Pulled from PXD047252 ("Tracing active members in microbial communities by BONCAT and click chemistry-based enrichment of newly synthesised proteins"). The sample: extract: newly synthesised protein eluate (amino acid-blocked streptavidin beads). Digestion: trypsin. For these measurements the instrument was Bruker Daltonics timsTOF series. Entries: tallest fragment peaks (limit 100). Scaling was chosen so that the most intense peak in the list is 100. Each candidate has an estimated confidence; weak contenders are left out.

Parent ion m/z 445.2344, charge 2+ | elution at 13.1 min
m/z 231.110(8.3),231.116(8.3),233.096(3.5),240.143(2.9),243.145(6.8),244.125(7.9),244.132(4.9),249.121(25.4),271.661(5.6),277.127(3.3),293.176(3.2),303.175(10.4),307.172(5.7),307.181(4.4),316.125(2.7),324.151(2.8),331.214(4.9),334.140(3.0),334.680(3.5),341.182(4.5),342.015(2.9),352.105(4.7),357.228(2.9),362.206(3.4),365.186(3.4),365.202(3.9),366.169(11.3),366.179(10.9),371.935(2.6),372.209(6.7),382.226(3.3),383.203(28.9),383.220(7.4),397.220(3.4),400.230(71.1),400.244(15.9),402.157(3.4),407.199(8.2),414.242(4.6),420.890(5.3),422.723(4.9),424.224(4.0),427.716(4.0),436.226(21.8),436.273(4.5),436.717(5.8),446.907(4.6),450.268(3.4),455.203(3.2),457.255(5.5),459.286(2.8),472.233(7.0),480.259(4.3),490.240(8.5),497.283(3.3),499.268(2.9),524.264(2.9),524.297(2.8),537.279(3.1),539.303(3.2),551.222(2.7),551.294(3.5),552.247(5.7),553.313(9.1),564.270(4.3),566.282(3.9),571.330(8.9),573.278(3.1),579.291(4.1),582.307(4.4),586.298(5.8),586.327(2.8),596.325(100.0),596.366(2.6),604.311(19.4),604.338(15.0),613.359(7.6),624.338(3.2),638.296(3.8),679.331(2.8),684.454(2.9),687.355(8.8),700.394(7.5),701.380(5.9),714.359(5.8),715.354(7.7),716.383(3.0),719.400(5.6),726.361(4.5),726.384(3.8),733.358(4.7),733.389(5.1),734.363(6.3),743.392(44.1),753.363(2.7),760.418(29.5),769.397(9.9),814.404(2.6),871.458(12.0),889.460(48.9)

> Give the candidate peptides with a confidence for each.
EFGRPQR [almost certain, 99%]

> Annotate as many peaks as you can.
249.12 → a2
303.18 → y2
307.18 → y5++
316.13 → b3-H2O
334.14 → b3
383.20 → y3-NH3
400.23 → y3
436.23 → prec-H2O++
436.72 → prec-NH3++
472.23 → b4-H2O
490.24 → b4
539.30 → y4-NH3
596.33 → y5-NH3
613.36 → y5
687.36 → a6
715.35 → b6
743.39 → y6-NH3
760.42 → y6
889.46 → prec

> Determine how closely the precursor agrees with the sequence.
Expected m/z 445.2356; deviation -2.6 ppm.

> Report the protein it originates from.
Ribosome-binding factor A (rbfA, P0A7G4, Escherichia coli), residues 4 to 10.

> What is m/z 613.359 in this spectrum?
The identity of the m/z 613.359 peak is y5: the last 5 residues (GRPQR), charge 1+.

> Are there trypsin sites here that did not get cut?
None were missed.